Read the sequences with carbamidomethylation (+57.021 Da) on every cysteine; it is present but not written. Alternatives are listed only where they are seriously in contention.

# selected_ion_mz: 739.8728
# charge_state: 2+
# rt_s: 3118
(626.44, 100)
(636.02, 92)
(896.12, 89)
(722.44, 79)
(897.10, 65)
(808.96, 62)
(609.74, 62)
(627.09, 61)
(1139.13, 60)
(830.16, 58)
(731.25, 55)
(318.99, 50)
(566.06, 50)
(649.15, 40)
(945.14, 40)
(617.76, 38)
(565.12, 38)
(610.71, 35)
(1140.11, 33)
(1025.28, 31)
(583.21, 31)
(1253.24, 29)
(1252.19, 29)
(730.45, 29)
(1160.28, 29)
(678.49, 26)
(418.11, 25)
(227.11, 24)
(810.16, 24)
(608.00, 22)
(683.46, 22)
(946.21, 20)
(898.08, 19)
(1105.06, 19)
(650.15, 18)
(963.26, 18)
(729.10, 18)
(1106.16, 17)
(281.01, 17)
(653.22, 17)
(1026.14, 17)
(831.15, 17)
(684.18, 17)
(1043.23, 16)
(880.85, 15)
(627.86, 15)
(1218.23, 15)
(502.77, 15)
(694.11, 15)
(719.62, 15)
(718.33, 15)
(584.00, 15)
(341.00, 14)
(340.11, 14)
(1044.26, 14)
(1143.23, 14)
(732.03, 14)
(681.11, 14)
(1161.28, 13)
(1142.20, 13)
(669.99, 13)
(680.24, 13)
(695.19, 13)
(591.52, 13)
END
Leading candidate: LLLNESN(deam)EFVGDK
Conf.: 90%
Also possible: nothing close
Elemental formula: C65H103N15O24; Precursor mass error: +0.7 ppm; Intensity explained: 47%; Backbone bonds with an ion: 9 of 12
Labelled peaks: y3 = 318.99; y4 = 418.11; y5 = 565.12; y6 = 694.11; y7 = 808.96; y8 = 896.12; y9 = 1025.28; y10 = 1139.13; y11 = 1252.19; y11++ = 626.44; b2 = 227.11; b3 = 340.11; b5 = 583.21; b6 = 669.99; b10 = 1160.28; b5-NH3 = 566.06; b6-NH3 = 653.22; b9-H2O = 1043.23; b10-H2O = 1142.20; b10-NH3 = 1143.23; prec-H2O++ = 730.45; y7 isotope = 810.16; y8 isotope = 897.10; y9 isotope = 1026.14; y10 isotope = 1140.11; b10 isotope = 1161.28

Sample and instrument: The enzyme used for digestion was trypsin. The spectra were recorded with CID fragmentation. The fragment scans are low resolution (about ±0.5 m/z).